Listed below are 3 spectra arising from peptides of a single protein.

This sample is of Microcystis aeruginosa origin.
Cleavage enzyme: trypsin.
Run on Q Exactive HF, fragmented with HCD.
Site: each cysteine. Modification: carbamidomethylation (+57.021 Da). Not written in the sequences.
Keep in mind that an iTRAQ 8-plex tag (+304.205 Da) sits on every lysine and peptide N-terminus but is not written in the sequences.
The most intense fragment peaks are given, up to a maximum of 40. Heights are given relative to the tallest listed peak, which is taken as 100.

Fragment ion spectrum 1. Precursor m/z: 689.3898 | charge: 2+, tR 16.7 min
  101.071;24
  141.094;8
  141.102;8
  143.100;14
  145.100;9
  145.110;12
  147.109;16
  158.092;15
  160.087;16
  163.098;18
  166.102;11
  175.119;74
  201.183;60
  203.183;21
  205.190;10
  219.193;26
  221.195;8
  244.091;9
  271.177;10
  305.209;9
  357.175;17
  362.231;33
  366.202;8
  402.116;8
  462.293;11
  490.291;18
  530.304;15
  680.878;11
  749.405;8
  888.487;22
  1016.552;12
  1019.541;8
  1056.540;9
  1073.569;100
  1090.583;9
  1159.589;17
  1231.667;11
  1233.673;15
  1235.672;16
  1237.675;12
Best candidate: GQGTTVGNALR
P(correct): 99%
Alternatives: -
Peak identities:
| m/z | ion |
|---|---|
| 175.119 | y_1 |
| 530.304 | y_5 |
| 888.487 | y_9 |
| 1016.552 | y_10 |
| 362.231 | b_1 |
| 490.291 | b_2 |
| 749.405 | b_5 |
| 1019.541 | b_8 |
| 1090.583 | b_9 |
| 158.092 | y_1-NH3 |
| 271.177 | y_2-NH3 |
| 462.293 | a_2 |
| 680.878 | parent-NH3(2+) |
| 101.071 | imm Q |

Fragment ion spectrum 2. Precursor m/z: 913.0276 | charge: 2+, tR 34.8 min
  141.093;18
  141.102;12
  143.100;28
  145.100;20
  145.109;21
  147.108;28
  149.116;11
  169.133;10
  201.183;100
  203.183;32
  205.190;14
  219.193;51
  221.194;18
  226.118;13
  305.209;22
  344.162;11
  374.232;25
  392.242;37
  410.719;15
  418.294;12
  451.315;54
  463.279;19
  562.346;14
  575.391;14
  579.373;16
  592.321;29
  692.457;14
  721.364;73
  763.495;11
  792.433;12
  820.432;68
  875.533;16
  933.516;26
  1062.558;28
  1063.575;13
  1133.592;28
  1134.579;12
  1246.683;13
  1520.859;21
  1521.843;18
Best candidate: SAEEVIEALQK
P(correct): 99%
Alternatives: -
Peak identities:
| m/z | ion |
|---|---|
| 451.315 | y_1 |
| 579.373 | y_2 |
| 692.457 | y_3 |
| 763.495 | y_4 |
| 392.242 | b_1 |
| 463.279 | b_2 |
| 592.321 | b_3 |
| 721.364 | b_4 |
| 820.432 | b_5 |
| 933.516 | b_6 |
| 1062.558 | b_7 |
| 1133.592 | b_8 |
| 1246.683 | b_9 |
| 562.346 | y_2-NH3 |
| 792.433 | a_5 |
| 305.209 | whole tag |

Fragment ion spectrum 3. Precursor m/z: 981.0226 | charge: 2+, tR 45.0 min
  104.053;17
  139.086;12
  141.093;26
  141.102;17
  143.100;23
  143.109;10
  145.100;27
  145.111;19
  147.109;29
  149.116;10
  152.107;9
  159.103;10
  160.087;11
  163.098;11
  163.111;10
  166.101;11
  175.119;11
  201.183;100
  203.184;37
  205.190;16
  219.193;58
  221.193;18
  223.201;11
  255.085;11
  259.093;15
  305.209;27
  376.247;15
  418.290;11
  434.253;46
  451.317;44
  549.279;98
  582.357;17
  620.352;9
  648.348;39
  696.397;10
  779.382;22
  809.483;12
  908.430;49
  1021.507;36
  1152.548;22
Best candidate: EDVMELMLNMK
P(correct): 99%
Alternatives: -
Peak identities:
| m/z | ion |
|---|---|
| 451.317 | y_1 |
| 582.357 | y_2 |
| 696.397 | y_3 |
| 809.483 | y_4 |
| 434.253 | b_1 |
| 549.279 | b_2 |
| 648.348 | b_3 |
| 779.382 | b_4 |
| 908.430 | b_5 |
| 1021.507 | b_6 |
| 1152.548 | b_7 |
| 620.352 | a_3 |
| 104.053 | imm M |
| 305.209 | whole tag |

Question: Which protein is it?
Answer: DNA-directed RNA polymerase subunit alpha (rpoA, B0JY38).

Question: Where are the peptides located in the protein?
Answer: GQGTTVGNALR (31-41), EDVMELMLNMK (73-83), SAEEVIEALQK (291-301).

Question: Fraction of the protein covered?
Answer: The coverage comes to 33 of 313 residues, or 11%.